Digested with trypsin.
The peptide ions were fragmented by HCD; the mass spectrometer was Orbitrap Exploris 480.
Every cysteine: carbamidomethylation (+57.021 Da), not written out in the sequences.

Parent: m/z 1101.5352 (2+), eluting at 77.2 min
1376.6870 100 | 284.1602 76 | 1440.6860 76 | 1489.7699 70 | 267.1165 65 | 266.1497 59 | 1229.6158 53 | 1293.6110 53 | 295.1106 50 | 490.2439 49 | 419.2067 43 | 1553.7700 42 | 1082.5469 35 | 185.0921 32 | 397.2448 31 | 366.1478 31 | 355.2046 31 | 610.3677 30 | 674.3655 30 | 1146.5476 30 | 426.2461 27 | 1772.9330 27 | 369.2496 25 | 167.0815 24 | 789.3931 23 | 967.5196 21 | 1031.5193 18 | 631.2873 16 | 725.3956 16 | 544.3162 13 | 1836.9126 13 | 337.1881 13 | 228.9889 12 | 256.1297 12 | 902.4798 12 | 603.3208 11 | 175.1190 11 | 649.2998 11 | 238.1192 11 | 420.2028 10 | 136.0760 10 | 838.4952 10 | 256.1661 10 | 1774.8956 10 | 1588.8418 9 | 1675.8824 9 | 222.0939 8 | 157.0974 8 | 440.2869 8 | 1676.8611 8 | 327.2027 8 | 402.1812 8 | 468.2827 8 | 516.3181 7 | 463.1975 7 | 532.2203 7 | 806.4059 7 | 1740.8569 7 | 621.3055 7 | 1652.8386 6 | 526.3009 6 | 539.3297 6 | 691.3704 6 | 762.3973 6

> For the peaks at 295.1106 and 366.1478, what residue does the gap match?
It works out to 71.0372, which fits alanine (A) (residue mass 71.0371).

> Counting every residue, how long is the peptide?
19 residues long.

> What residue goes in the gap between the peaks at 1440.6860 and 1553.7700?
Observed difference: 113.0840. Matching residue: leucine or isoleucine (L/I). Residue mass: 113.0841.

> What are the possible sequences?
MYAPSVIFFDEIDAIAPM(ox)R - 99%

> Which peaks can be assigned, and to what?
175.1190,y1
419.2067,y3
490.2439,y4
603.3208,y5
674.3655,y6
789.3931,y7
902.4798,y8
1031.5193,y9
1146.5476,y10
1293.6110,y11
1440.6860,y12
1553.7700,y13
1652.8386,y14
1836.9126,y16
295.1106,b2
366.1478,b3
463.1975,b4
649.2998,b6
402.1812,y3-NH3
426.2461,y4-CH4SO
539.3297,y5-CH4SO
610.3677,y6-CH4SO
725.3956,y7-CH4SO
967.5196,y9-CH4SO
1082.5469,y10-CH4SO
1229.6158,y11-CH4SO
1376.6870,y12-CH4SO
1489.7699,y13-CH4SO
1588.8418,y14-CH4SO
1772.9330,y16-CH4SO
532.2203,b5-H2O
631.2873,b6-H2O
267.1165,a2
621.3055,a6
157.0974,internal PS-CO
167.0815,internal PS-H2O
185.0921,internal PS
238.1192,internal APS-H2O
256.1297,internal APS
256.1661,internal AIA
266.1497,internal PSV-H2O
284.1602,internal PSV
397.2448,internal PSVI
544.3162,internal PSVIF
136.0760,imm. Y

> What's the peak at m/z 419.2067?
The signal at m/z 419.2067 is annotated y3: the last 3 residues (PMR), charge 1+.